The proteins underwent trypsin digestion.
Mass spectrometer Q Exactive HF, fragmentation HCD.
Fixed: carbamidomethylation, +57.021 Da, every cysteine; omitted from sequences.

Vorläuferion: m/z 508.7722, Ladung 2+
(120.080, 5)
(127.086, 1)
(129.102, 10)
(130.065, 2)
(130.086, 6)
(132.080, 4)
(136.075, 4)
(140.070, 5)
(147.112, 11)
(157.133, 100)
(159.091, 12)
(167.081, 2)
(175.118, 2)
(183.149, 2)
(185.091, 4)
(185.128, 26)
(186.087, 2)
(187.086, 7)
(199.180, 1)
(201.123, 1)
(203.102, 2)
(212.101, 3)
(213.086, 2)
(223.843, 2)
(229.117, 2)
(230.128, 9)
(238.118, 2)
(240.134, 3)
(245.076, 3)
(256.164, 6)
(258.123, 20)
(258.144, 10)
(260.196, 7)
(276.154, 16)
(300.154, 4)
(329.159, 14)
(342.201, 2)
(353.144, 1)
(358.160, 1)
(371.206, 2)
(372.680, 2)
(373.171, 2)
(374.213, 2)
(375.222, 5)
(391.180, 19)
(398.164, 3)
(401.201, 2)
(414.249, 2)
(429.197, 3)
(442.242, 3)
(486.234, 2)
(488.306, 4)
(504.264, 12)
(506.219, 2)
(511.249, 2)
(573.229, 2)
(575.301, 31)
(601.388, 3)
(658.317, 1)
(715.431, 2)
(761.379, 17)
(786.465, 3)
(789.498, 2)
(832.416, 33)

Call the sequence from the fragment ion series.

The precursor's neutral mass is 1015.530 Da, given m/z 508.7722 and charge 2+.

In the y series, reading runs from the C-terminus and begins at water plus a proton (19.018):
y1 147.112: +128.094 = K
y2 276.154: +129.042 = E
y3 391.180: +115.026 = D
y4 504.264: +113.084 = L/I
y5 575.301: +71.037 = A
y6 761.379: +186.078 = W
y7 832.416: +71.037 = A
The last y ion falls 184.12 short of MH+, which corresponds to a gap (could be A + L/I, in either order)

b ladder from the N-terminus, baseline proton = 1.007:
b2 185.128: +184.121 = a gap (could be A + L/I, in either order)
b3 256.164: +71.036 = A
b4 442.242: +186.078 = W

Reading, N- to C-terminus: [184.121]AWALDEK (unresolved stretches are given as masses). Mass does not tell L from I, so L stands for either.

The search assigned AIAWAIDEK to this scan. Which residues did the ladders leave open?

184.121 = AI (calculated 184.121)
Whole peptide: calculated 1015.534 Da, measured 1015.530.

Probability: 0.99
Peak assignments: 157.133 a2; 832.416 y7; 575.301 y5; 185.128 b2; 258.123 internal AW; 391.180 y3; 761.379 y6; 276.154 y2; 329.159 internal AWA; 159.091 immonium W; 504.264 y4; 147.112 y1; 258.144 y2-H2O; 129.102 y1-H2O; 230.128 internal AW-CO; 130.086 y1-NH3; 256.164 b3; 300.154 internal AID; 245.076 internal DE; 442.242 b4; 429.197 internal AIDE; 486.234 internal WAID; 371.206 internal IAW; 414.249 a4; 373.171 y3-H2O; 229.117 internal ID; 372.680 y6-NH3²⁺; 358.160 internal IDE; 201.123 internal ID-CO